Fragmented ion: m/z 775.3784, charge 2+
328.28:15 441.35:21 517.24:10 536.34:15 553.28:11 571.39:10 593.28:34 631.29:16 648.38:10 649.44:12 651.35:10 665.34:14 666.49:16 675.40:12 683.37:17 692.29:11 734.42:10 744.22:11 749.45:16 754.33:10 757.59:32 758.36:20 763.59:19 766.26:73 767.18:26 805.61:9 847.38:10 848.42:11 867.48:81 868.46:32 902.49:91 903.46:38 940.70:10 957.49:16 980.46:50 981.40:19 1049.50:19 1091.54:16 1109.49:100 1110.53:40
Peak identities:
536.34,y4
651.35,y5 +D
867.48,y7 +TD
980.46,y8 +I
1109.49,y9 +E
328.28,b3 +VNN
441.35,b4 +I
683.37,b6 +EI
1091.54,y9-H2O
553.28,b5-NH3
665.34,b6-H2O
666.49,b6-NH3
868.46,y7 M+1
981.40,y8 M+1
1110.53,y9 M+1
Leading candidate: VNNIEITDDDVFR, high
Mods: none; Elemental formula: C66H104N18O25; Precursor error: +0.2 ppm; Matched intensity: 46%; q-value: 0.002; Measured neutral mass: 1548.742 Da; Order taken from the database: V1-N3, T7-D8, D10-R13

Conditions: Organisms in this study: Bathymodiolus thermophilus and Bathymodiolus azoricus. Sample details: material: gill tissue. Peptides were generated by digestion with trypsin. Fragment m/z values are accurate only to about 0.5.